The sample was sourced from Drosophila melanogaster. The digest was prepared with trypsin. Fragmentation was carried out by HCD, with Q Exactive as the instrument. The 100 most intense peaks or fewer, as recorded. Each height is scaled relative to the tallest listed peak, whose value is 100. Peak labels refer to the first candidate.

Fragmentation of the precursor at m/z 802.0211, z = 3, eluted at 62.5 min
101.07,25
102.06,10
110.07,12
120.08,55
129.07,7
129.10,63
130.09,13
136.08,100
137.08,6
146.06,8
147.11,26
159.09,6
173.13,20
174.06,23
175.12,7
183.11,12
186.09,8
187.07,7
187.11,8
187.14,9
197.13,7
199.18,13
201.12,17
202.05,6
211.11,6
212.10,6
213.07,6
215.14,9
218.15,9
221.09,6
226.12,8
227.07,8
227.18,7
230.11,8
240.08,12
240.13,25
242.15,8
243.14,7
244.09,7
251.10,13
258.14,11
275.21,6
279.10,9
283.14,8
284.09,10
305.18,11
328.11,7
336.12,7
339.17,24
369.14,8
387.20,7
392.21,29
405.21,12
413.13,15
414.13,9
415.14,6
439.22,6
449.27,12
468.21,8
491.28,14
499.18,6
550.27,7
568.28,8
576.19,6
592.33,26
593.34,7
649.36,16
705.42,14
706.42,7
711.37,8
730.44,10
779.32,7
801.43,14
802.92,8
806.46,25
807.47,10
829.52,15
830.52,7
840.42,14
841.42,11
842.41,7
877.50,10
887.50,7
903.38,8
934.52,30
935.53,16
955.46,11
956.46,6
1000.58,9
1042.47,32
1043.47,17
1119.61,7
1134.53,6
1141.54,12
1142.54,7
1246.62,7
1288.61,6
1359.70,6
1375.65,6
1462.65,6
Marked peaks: 147.11 -> y1 +K, 275.21 -> y2 +K, 449.27 -> y4 +SS, 711.37 -> y6 +FD, 840.42 -> y7 +E, 1042.47 -> y9 +SD, 1141.54 -> y10 +V, 1288.61 -> y11 +F, 1375.65 -> y12 +S, 1462.65 -> y13 +S, 201.12 -> b2 +LS, 258.14 -> b3 +G, 779.32 -> b7, 129.10 -> y1-H2O, 130.09 -> y1-NH3, 183.11 -> b2-H2O, 240.13 -> b3-H2O, 173.13 -> a2, 102.06 -> imm(E), 120.08 -> imm(F), 136.08 -> imm(Y), 137.08 -> imm(Y) 13C, 841.42 -> y7 13C, 842.41 -> y7 13C2, 1043.47 -> y9 13C, 1142.54 -> y10 13C
First choice: LSGNEDYYSSFVSDEFDSSKK (99%)
Elemental formula: C105H150N24O41
Calculated mass: 2403.0390 Da
Explained intensity: 40%
Cleavages seen: 13 of 20
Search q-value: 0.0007
Species: Drosophila melanogaster
Precursor neutral mass: 2403.041 Da